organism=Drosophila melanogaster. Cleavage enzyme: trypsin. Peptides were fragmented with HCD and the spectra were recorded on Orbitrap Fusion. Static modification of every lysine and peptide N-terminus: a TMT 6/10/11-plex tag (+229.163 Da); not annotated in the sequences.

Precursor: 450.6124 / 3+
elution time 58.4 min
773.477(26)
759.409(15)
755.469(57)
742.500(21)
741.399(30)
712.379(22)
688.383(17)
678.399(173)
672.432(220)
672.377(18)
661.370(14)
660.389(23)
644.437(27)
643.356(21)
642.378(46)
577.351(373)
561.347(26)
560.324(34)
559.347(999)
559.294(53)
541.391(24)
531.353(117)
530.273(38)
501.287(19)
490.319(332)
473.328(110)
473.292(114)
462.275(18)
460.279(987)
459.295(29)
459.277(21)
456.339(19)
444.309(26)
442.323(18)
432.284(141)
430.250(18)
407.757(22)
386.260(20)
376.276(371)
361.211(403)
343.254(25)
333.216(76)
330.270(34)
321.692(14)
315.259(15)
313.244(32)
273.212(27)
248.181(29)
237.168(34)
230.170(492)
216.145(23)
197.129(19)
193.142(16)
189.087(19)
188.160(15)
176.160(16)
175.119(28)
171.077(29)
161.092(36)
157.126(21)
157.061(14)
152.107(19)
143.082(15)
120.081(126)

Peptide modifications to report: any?
No reportable modification.

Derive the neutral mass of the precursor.
First m/z − 1.00728, then × 3: 1348.815 Da.

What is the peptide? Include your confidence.
MVVLTSNK
Assignment confidence: 0.99

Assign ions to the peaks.
b3 = 559.347 | b2 = 460.279 | tag ion = 230.170 | b1 = 361.211 | y3 = 577.351 | y1 = 376.276 | y2 = 490.319 | b4 = 672.432 | y4 = 678.399 | a2 = 432.284 | a3 = 531.353 | y2-NH3 = 473.292 | a1 = 333.216 | b5-H2O = 755.469 | internal-TS-CO = 161.092 | y3-NH3 = 560.324 | internal-TS-H2O = 171.077 | a4 = 644.437 | b5 = 773.477 | y4-H2O = 660.389 | internal-TS = 189.087 | y4-NH3 = 661.370